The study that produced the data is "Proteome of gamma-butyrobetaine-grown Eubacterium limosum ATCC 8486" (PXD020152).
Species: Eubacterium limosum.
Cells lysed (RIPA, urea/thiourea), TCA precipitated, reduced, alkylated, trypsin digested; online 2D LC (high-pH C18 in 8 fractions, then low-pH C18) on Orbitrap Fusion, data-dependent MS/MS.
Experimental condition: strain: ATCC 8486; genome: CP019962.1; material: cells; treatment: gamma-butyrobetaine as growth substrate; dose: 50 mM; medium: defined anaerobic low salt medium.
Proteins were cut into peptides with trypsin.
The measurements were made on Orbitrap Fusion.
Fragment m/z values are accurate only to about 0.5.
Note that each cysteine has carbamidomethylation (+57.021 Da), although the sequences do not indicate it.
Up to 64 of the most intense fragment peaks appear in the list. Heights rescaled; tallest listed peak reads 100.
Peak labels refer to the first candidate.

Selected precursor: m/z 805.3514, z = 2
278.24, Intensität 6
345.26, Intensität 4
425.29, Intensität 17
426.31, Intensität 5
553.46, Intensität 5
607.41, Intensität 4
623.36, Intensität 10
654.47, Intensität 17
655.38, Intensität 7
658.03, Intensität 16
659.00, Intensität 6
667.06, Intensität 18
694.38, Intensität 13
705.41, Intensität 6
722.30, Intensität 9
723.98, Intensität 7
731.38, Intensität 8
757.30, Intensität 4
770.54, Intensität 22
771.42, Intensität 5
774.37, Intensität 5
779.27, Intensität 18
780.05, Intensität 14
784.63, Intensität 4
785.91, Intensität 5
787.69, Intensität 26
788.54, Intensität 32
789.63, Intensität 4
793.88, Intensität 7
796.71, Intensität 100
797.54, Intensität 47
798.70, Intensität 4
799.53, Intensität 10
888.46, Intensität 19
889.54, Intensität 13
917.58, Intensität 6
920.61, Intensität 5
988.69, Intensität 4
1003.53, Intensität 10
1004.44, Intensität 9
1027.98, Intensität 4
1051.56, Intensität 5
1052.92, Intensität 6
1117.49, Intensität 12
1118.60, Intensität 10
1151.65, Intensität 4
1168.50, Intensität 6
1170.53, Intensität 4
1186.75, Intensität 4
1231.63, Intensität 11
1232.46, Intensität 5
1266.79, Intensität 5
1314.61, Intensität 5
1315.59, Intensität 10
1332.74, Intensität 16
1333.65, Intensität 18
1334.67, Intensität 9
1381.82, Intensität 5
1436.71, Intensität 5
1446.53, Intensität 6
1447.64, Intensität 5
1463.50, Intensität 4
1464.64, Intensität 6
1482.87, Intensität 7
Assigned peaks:
- y3 +FMK, 425.29
- y4 +Q, 553.46
- y5 +T, 654.47
- y7 +SF, 888.46
- y8 +D, 1003.53
- y9 +N, 1117.49
- y10 +N, 1231.63
- y11 +T, 1332.74
- y11++, 667.06
- y12++ +N, 723.98
- b5, 607.41
- b6 +D, 722.30
- y11-H2O++, 658.03
- b6-NH3, 705.41
- b10-NH3, 1168.50
- b12-NH3, 1446.53
- a6, 694.38
- b11-NH3 or y11-NH3, 1315.59
- precursor-H2O++, 796.71
- y3 isotope, 426.31
- y5 isotope, 655.38
- y7 isotope, 889.54
- y9 isotope, 1118.60
- y10 isotope, 1232.46
- b12-NH3 isotope, 1447.64
Top candidate: YNTNNDSFTQFMK
Conf.: very strong
Not ruled out: none close
Mods: none | Elemental formula: C70H100N18O24S | Monoisotopic mass: 1608.6879 Da | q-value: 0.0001 | Precursor neutral mass: 1608.688 Da | Order taken from the database: S7-F8, F11-K13